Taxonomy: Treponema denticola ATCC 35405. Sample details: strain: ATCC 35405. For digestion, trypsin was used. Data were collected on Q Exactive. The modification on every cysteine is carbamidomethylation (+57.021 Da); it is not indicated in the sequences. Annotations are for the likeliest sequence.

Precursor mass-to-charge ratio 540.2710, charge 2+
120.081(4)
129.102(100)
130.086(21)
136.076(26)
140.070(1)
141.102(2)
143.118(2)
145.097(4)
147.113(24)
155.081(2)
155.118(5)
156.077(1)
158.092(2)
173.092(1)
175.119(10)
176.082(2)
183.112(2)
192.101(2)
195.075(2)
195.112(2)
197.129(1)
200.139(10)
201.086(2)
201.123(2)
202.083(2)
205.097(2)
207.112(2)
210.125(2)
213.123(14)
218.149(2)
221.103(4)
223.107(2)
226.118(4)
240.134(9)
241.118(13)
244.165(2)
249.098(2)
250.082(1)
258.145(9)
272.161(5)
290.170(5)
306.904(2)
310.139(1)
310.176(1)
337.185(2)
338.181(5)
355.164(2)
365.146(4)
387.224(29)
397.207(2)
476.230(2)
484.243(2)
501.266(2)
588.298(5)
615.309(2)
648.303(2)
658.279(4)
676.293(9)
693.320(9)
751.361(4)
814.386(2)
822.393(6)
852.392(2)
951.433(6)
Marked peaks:
- 147.113: y1 +K
- 290.170: y2 +E(+14.02)
- 387.224: y3 +P
- 501.266: y4 +N
- 588.298: y5 +S
- 751.361: y6 +Y
- 822.393: y7 +A
- 951.433: y8 +E
- 258.145: b2 +KE
- 693.320: b6
- 129.102: y1-H2O
- 130.086: y1-NH3
- 272.161: y2-H2O
- 484.243: y4-NH3
- 240.134: b2-H2O
- 241.118: b2-NH3
- 676.293: b6-NH3
- 173.092: EA-CO internal
- 201.086: EA internal
- 202.083: SN internal
- 355.164: NPE(+14.02) internal
- 365.146: YSN internal
- 136.076: imm(Y)
Likeliest peptide: KEAYSNPE(+14.02)K
Estimated probability: 0.90
Modifications: methylation on E8
Intensity explained: 71%
Bonds covered: 8 of 8
From protein: Probable glycine dehydrogenase (decarboxylating) subunit 2 (gcvPB, P62031)
Location: 441-449
Protein's organism: Treponema denticola
Stretches of unproven order: none